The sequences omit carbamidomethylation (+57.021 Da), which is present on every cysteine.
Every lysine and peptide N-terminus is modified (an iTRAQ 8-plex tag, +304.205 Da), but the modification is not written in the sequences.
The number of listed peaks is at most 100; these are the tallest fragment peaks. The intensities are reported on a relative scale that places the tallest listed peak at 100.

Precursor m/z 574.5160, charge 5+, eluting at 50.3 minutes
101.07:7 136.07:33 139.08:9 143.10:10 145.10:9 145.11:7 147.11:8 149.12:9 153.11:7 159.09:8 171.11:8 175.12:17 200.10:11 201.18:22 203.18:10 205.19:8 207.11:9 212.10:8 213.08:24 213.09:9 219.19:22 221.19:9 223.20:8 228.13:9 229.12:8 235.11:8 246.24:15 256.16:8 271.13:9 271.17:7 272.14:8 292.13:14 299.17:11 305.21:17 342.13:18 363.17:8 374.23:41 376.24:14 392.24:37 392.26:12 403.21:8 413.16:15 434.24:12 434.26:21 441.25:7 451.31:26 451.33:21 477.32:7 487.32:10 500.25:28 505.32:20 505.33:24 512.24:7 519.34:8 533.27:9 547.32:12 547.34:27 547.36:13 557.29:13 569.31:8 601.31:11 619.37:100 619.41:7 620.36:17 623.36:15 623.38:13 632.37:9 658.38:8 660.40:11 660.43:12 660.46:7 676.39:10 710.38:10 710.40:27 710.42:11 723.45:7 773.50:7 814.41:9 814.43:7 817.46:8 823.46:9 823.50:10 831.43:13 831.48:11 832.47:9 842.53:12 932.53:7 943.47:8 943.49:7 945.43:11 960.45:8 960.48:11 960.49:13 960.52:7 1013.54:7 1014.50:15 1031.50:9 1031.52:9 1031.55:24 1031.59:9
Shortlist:
1. SINPDEAVAYGAAVQAAILSGDK (very likely, 90%)
Modifications: only the fixed ones
Monoisotopic mass: 2867.5490 Da
Precursor error: -1.9 ppm
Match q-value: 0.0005
Taxon: Felis catus
Neutral mass: 2867.544 Da
Stretches of unproven order: P4-D5, V8-I18, G21-K23
Peak labels: immonium Q 101.07, immonium Y 136.07, int. AAI 256.16, int. AYG 292.13, int. AVQ 299.17, int. PDE 342.13, int. AYGA 363.17, b1 392.24, b2-18 487.32, b2 505.33, b3 619.37, y3 623.36, y4 710.40, b5-17 814.43, y5 823.50, b5 831.43, b6-17 943.47, b6 960.49, b7-17 1014.50, b7 1031.52

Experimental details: The material is from Felis catus. The sample: time: 7 days post-infection. Enzyme: trypsin. These spectra were measured on TripleTOF 5600.